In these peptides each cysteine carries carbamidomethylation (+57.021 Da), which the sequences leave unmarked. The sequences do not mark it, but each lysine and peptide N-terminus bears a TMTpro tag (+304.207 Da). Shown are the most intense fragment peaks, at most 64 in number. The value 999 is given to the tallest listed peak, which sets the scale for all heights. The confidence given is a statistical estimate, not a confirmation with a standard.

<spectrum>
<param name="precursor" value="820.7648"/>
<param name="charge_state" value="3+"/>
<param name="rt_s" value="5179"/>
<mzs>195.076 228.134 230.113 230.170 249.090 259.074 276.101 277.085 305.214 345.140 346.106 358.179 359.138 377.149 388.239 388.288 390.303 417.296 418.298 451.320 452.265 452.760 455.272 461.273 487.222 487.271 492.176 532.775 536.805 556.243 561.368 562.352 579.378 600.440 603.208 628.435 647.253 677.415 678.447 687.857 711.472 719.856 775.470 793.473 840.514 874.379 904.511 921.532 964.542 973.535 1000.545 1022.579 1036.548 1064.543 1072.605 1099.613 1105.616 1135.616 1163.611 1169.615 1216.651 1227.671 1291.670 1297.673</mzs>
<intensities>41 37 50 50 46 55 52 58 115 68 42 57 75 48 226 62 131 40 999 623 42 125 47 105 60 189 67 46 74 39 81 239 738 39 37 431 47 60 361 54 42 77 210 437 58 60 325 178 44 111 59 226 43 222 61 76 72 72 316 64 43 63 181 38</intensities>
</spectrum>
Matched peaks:
internal VQ	228.134
internal TQ	230.113
internal M(ox)T	249.090
internal M(ox)E-H2O	259.074
internal QM(ox)	276.101
internal M(ox)E	277.085
cleaved tag	305.214
internal TQD	345.140
internal PLM(ox)	358.179
internal QM(ox)T-H2O	359.138
internal QM(ox)T	377.149
y4-H2O^2	388.239
a1	390.303
b1	418.298
y1	451.320
y5-H2O^2	452.265
y5-NH3^2	452.760
y5^2	461.273
internal PLM(ox)E	487.222
internal M(ox)TQD	492.176
y2-H2O	561.368
y2-NH3	562.352
y2	579.378
a3	600.440
b3	628.435
internal PLM(ox)EC	647.253
y3	678.447
b4-CH4SO	711.472
b4	775.470
y4	793.473
b5-CH4SO	840.514
b5	904.511
y5	921.532
b6-CH4SO	1000.545
y6	1022.579
a6	1036.548
b6	1064.543
b7-CH4SO	1099.613
y7-CH4SO	1105.616
a7	1135.616
b7	1163.611
y7	1169.615
b8-CH4SO	1227.671
b8	1291.670
y8	1297.673
Best match: LPLM(ox)ECVQM(ox)TQDVQK
Assignment confidence: confident, 99%
Close rivals: n/a
Modified residues: oxidation on M4 and oxidation on M9
Monoisotopic mass: 2459.2719 Da
Precursor error: +0.3 ppm
Share of listed intensity explained: 87%
Cleavages seen: 13 of 14
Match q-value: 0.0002
Protein match: ATP-dependent 6-phosphofructokinase, platelet type (PFKP, Q01813)
Residues: 355-369
Taxon: Homo sapiens
Precursor neutral mass: 2459.273 Da
Residues whose order the peaks leave open: P2-L3

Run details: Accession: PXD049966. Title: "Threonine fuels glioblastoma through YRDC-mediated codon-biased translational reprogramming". The biological source of the sample is Homo sapiens. Conditions of this sample: strain: GSC456; material: glioblastoma stem cells; health: glioblastoma; fraction: 04. Proteins were subjected to digestion with trypsin. These are HCD spectra acquired on Orbitrap Fusion Lumos.